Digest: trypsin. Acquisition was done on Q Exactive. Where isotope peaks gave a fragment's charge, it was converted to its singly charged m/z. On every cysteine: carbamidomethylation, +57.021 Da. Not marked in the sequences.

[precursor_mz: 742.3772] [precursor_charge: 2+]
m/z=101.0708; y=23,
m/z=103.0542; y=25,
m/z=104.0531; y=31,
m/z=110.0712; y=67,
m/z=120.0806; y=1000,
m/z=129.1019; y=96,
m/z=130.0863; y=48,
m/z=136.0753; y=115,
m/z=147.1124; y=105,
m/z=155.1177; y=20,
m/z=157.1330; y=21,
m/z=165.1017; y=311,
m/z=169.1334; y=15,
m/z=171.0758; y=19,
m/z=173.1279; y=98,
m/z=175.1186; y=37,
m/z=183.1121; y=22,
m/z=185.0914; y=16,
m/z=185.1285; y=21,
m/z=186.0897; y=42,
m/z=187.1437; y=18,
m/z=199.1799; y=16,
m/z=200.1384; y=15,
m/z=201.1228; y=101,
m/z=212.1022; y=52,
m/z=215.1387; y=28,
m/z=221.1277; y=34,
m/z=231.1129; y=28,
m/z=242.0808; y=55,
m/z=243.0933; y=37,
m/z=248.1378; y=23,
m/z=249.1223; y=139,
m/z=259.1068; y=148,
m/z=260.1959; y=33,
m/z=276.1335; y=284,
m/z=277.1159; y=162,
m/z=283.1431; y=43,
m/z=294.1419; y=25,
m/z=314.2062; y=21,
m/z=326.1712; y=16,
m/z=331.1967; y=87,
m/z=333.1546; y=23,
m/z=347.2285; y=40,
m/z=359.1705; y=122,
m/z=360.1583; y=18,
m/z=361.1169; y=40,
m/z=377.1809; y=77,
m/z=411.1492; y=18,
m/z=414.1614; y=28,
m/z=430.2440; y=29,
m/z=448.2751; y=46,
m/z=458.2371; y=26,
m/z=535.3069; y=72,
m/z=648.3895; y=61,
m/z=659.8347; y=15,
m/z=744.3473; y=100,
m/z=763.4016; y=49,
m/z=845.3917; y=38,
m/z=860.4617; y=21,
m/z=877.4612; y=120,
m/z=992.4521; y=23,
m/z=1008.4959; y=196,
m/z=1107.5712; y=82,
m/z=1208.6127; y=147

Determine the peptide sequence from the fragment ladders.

Precursor at m/z 742.3772 and 2+, hence neutral mass 1482.740 Da.

y series (read from the C-terminus; start 19.018, water plus a proton):
y1 147.1124: +128.0946 = K
y2 260.1959: +113.0835 = L/I
y3 347.2285: +87.0326 = S
y4 448.2751: +101.0466 = T
y5 535.3069: +87.0318 = S
y6 648.3895: +113.0826 = L/I
y8 877.4612: +229.0717 = a gap, perhaps D + N
y9 1008.4959: +131.0347 = M
y10 1107.5712: +99.0753 = V
y11 1208.6127: +101.0415 = T
From: last y ion; to: whole peptide (MH+); difference: 275.13 = a gap, perhaps F + Q, or K + M(+15.99)

b ladder from the N-terminus, baseline proton = 1.007:
b2 276.1335: +275.1262 = a gap, perhaps F + Q, or K + M(+15.99)
b3 377.1809: +101.0474 = T

So far the sequence reads [275.1262]TVM[229.0717]LSTSLK, with masses in place of the unread parts. I and L are not distinguished.

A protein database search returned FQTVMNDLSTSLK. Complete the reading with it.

The gap of 275.1262 is FQ, calculated 275.127.
The gap of 229.0717 is ND, calculated 229.070.
Peptide mass: 1482.739 Da (calculated).

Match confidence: near certain, 99%
Fragment annotation: 147.1124 [y(1)] | 260.1959 [y(2)] | 347.2285 [y(3)] | 448.2751 [y(4)] | 535.3069 [y(5)] | 648.3895 [y(6)] | 877.4612 [y(8)] | 1008.4959 [y(9)] | 1107.5712 [y(10)] | 1208.6127 [y(11)] | 276.1335 [b(2)] | 377.1809 [b(3)] | 129.1019 [y(1)-H2O] | 130.0863 [y(1)-NH3] | 659.8347 [y(12)-H2O++] | 259.1068 [b(2)-NH3] | 359.1705 [b(3)-H2O] | 360.1583 [b(3)-NH3] | 458.2371 [b(4)-H2O] | 248.1378 [a(2)] | 173.1279 [internal TV-CO] | 183.1121 [internal TV-H2O] | 201.1228 [internal TV] | 361.1169 [internal MND] | 101.0708 [immonium Q] | 104.0531 [immonium M] | 120.0806 [immonium F]